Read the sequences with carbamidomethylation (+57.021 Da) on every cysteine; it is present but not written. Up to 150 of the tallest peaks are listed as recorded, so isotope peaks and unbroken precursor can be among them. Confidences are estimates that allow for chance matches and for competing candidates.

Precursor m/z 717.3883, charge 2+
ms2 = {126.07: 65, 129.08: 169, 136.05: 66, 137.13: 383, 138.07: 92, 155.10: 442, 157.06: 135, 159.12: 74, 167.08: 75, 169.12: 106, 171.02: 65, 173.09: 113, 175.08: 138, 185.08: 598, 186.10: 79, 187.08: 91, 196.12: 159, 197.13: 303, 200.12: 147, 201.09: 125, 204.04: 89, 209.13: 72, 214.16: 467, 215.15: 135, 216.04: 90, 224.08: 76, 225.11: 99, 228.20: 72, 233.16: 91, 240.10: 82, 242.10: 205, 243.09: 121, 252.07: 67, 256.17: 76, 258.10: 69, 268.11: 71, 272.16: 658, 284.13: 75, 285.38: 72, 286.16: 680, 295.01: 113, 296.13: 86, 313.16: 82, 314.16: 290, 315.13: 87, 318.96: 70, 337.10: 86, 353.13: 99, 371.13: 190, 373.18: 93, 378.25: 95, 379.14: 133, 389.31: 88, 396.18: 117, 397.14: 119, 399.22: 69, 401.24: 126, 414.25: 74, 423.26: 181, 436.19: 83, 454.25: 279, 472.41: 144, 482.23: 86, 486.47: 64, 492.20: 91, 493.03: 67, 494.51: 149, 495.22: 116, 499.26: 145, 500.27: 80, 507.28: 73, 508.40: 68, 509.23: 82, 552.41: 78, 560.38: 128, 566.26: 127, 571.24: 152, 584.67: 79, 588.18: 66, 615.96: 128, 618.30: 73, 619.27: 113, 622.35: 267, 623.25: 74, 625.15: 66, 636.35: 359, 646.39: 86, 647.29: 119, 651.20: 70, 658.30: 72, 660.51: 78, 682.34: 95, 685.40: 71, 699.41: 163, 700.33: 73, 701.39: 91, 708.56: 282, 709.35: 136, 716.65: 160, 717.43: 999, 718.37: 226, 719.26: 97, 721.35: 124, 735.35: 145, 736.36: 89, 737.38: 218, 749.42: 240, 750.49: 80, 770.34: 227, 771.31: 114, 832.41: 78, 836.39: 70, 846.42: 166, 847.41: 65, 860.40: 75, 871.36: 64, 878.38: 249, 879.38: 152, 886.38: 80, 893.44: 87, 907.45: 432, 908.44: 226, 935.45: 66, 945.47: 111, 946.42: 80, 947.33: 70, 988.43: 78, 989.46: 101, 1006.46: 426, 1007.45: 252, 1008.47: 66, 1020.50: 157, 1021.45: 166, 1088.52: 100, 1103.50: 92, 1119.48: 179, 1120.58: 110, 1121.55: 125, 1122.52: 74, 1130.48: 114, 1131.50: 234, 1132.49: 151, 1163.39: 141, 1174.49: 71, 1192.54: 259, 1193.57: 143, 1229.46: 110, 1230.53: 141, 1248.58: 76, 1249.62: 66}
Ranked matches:
- QIATLHAQVADMK[Label:13C(6)15N(2)] 99%
Mods: a heavy SILAC label on K13; Chemical formula: C55[13C]6H104N16[15N]2O19S; Monoisotopic mass: 1432.7588 Da; Error: +2.3 ppm; Bond coverage: 10 of 12; Observed mass: 1432.762 Da
Peak annotations: y2+ at 286.16, a2+ at 214.16, y1+ at 155.10, y8+ at 907.45, y1-H2O+ at 137.13, precursor-H2O++ at 708.56, y8++ at 454.25, y11+ at 1192.54, b11-NH3+ at 1131.50, y7+ at 770.34, y8+ iso1 at 908.44, b2+ at 242.10, b8-NH3+ at 846.42, y6+ at 699.41, y9+ at 1020.50, y5+ at 571.24, b11-NH3+ iso1 at 1132.49, a5+ at 499.26, b7+ at 735.35, y11+ iso1 at 1193.57, y3+ at 401.24, y10+ at 1121.55, b6-NH3+ at 647.29, b4-NH3+ at 397.14, b4-H2O+ at 396.18, y7+ iso1 at 771.31, b9-NH3+ at 945.47, b2-NH3+ at 225.11, y6-NH3+ at 682.34, y10-H2O+ at 1103.50, b7+ iso1 at 736.36, b3+ at 313.16, b5-H2O+ at 509.23, b9-NH3+ iso1 at 946.42, b2-H2O+ at 224.08, y10+ iso1 at 1122.52, b4+ at 414.25, y6+ iso1 at 700.33, y2-H2O+ at 268.11, b8-NH3+ iso1 at 847.41

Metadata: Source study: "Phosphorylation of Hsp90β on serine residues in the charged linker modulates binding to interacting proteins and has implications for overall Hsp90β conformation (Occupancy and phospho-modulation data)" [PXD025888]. The sample was prepared from Homo sapiens. Spectrometer: Orbitrap Fusion. Fragment m/z values are accurate only to about 0.5.